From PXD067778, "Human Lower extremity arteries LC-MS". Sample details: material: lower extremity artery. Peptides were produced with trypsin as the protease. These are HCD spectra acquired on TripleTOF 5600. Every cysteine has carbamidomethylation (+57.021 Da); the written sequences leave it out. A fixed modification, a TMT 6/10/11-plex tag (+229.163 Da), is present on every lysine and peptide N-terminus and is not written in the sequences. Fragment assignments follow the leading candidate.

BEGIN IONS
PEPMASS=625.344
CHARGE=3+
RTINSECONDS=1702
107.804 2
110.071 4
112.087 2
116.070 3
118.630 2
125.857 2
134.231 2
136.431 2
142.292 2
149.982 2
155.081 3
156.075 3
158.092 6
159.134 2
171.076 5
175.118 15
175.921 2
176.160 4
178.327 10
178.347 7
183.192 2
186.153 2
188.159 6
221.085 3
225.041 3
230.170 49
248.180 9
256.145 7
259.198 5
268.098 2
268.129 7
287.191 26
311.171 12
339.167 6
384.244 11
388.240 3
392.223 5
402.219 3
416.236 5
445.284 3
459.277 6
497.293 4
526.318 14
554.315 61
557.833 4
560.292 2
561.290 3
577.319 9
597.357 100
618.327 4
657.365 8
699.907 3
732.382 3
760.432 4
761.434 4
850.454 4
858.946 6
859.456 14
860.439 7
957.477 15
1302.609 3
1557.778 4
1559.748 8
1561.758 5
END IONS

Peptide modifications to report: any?
No, there is none to report.

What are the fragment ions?
175.12 y1 +R; 561.29 y5; 618.33 y6 +G; 957.48 y10; 287.19 b1 +G; 416.24 b2 +E; 560.29 b4 +SG; 459.28 b5(2+) +K; 657.37 b10(2+); 850.45 b14(2+); 158.09 y1-NH3; 259.20 a1; 388.24 a2; 112.09 imm. R-NH3; 230.17 cleaved tag

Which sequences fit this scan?
GESGKPGANGLSGER (0.99)

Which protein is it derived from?
Collagen alpha-1(III) chain (COL3A1, P02461), residues 978 to 992.

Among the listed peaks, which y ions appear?
y1, y5, y6 and y10.

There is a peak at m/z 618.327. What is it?
The peak at m/z 618.327 comes from y6, that is, the last 6 residues (GLSGER), charge 1+.